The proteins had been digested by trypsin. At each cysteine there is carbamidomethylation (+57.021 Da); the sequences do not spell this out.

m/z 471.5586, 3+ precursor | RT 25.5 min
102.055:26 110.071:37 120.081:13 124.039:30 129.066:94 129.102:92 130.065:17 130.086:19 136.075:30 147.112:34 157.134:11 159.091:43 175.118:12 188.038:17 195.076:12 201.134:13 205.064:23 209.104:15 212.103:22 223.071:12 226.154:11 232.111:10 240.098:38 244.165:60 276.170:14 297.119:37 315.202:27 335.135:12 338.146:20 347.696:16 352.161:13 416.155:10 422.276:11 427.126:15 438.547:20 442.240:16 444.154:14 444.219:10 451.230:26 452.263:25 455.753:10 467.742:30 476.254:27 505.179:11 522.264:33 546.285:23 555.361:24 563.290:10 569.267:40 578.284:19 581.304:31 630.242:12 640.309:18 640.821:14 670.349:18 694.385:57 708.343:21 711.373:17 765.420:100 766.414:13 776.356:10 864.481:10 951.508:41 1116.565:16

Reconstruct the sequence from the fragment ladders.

In neutral form, the 3+ precursor at m/z 471.5586 has a mass of 1411.654 Da.

Starting from water plus a proton (19.018), the y series reads from the C-terminus:
y1 147.112: +128.094 = K
y2 244.165: +97.053 = P
y3 315.202: +71.037 = A
y4 452.263: +137.061 = H
y5 581.304: +129.041 = E
y6 694.385: +113.081 = L/I
y7 765.420: +71.035 = A
y8 951.508: +186.088 = W
Delta mass, final y ion to intact peptide (MH+): 461.15 = a gap, not read here

Result: [461.15 Da]WALEHAPK, incomplete where a mass is shown. L stands for leucine or isoleucine, which have the same mass.

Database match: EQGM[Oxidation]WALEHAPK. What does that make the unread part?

Gap 461.15 -> EQGM[Oxidation] (461.158)
Peptide mass: 1411.655 Da (calculated).

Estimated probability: 0.99
Assigned peaks: 102.055 is a(1)+; 110.071 is immonium H; 129.102 is y(1)-H2O+; 130.086 is y(1)-NH3+; 147.112 is y(1)+; 159.091 is immonium W; 205.064 is int. GM[Oxidation]; 209.104 is int. HA; 226.154 is y(2)-H2O+; 240.098 is b(2)-H2O+; 244.165 is y(2)+; 297.119 is b(3)-H2O+; 315.202 is y(3)+; 338.146 is int. EHA; 347.696 is y(6)++; 444.154 is b(4)-H2O+; 451.230 is int. ALEH; 452.263 is y(4)+; 467.742 is y(8)-NH3++; 476.254 is y(8)++; 546.285 is y(10)-CH4SO++; 563.290 is y(5)-H2O+; 578.284 is y(10)++; 581.304 is y(5)+; 694.385 is y(6)+; 765.420 is y(7)+; 951.508 is y(8)+